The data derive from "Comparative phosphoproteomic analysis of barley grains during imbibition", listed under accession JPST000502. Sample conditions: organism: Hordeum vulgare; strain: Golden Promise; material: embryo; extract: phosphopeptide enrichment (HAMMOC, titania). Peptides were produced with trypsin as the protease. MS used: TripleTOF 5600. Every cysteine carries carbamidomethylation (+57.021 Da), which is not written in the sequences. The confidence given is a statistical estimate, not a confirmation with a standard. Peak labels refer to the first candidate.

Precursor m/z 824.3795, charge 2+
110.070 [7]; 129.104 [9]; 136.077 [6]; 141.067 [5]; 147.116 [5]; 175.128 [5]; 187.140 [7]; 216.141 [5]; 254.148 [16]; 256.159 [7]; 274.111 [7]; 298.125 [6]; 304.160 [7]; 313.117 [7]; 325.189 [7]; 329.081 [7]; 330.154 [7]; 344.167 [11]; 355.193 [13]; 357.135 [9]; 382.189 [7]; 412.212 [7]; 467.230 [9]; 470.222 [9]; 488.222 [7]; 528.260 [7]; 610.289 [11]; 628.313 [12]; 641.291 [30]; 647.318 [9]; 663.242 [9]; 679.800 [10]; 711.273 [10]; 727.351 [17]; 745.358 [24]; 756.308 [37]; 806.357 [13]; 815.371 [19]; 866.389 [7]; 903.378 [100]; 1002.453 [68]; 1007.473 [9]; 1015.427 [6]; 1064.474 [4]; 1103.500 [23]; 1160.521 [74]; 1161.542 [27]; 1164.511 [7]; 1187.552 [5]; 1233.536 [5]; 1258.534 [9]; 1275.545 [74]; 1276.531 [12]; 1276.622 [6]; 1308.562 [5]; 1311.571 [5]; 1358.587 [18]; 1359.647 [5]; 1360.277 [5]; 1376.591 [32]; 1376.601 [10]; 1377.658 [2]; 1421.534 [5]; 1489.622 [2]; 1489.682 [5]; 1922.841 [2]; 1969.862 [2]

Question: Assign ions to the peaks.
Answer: 136.077 immonium Y, 141.067 b2-H2O, 254.148 b3-H2O, 304.160 y2, 355.193 b4-H2O, 467.230 y3, 470.222 b5-H2O, 641.291 y5, 679.800 y12-H2O++, 727.351 b8-H2O, 745.358 b8, 756.308 y6, 815.371 precursor-H2O++, 903.378 y7, 1002.453 y8, 1007.473 b10, 1103.500 y9, 1160.521 y10, 1258.534 y11-NH3, 1275.545 y11, 1358.587 y12-H2O, 1376.601 y12, 1489.682 y13

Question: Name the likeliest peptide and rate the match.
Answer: GTLTDGTVFDSSYER
Chance of being right: 99%